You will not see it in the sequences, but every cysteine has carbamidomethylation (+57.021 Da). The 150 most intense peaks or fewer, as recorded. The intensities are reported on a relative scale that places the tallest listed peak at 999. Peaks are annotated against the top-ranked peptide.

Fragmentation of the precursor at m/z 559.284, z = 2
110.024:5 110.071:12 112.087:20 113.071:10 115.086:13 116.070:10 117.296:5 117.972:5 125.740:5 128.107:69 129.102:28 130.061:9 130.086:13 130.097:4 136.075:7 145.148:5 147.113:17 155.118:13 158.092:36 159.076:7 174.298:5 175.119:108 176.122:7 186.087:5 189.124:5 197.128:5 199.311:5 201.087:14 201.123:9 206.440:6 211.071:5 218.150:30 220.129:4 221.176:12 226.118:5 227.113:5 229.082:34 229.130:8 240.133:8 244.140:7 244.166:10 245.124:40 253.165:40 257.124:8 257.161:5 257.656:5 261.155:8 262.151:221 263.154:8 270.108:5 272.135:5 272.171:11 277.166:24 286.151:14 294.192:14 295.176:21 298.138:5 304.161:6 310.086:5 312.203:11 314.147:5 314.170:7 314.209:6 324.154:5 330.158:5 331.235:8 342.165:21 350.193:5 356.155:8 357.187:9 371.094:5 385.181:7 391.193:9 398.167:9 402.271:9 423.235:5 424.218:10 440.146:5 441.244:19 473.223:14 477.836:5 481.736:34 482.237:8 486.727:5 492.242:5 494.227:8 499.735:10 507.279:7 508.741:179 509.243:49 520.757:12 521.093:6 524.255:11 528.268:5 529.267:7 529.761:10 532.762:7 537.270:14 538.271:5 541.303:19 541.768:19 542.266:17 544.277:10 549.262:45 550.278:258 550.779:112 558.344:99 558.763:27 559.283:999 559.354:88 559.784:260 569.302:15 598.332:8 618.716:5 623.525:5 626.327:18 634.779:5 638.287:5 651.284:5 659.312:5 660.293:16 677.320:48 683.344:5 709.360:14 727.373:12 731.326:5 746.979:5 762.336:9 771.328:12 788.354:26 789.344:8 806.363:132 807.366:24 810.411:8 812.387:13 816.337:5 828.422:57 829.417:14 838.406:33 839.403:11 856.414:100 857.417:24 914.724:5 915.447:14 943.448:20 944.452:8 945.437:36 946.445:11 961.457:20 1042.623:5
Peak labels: 175.119 [y1], 262.151 [y2], 391.193 [y3], 492.242 [y4], 549.262 [y5], 677.320 [y6], 806.363 [y7], 481.736 [y8^2], 312.203 [b2], 441.244 [b3], 569.302 [b4], 626.327 [b5], 727.373 [b6], 856.414 [b7], 943.448 [b8], 158.092 [y1-NH3], 244.140 [y2-H2O], 245.124 [y2-NH3], 659.312 [y6-H2O], 660.293 [y6-NH3], 330.158 [y6-H2O^2], 788.354 [y7-H2O], 789.344 [y7-NH3], 945.437 [y8-NH3], 473.223 [y8-NH3^2], 294.192 [b2-H2O], 295.176 [b2-NH3], 423.235 [b3-H2O], 424.218 [b3-NH3], 709.360 [b6-H2O], 838.406 [b7-H2O], 128.107 [a1], 598.332 [a5], 828.422 [a7], 915.447 [a8], 550.278 [parent-H2O^2], 559.283 [parent^2], 159.076 [internal GT], 186.087 [internal QG], 286.151 [internal RE], 112.087 [imm(R-NH3)], 176.122 [y1 isotope], 263.154 [y2 isotope], 482.237 [y8^2 isotope], 550.779 [parent-H2O^2 isotope], 559.784 [parent^2 isotope], 807.366 [y7 isotope], 839.403 [b7-H2O isotope], 857.417 [b7 isotope], 944.452 [b8 isotope], 946.445 [y8-NH3 isotope]
Match: (ac)-LREQGTESR - almost certain
Elemental formula: C44H76N16O18
Theoretical neutral mass: 1116.5523 Da
Matched intensity: 70%
From protein: Lamina-associated polypeptide 2, isoform alpha (TMPO, P42166)
Residues: 149-157
Measured neutral mass: 1116.553 Da

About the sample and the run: Sample species: Homo sapiens. Sample details: clinical group: histologically normal; time: adult; material: testis; extract: SDS-PAGE gel protein fractionation; method: gel fractionation, LTQ Orbitrap Elite; fraction: 16. The proteins had been digested by trypsin. For these spectra the fragmentation method was HCD.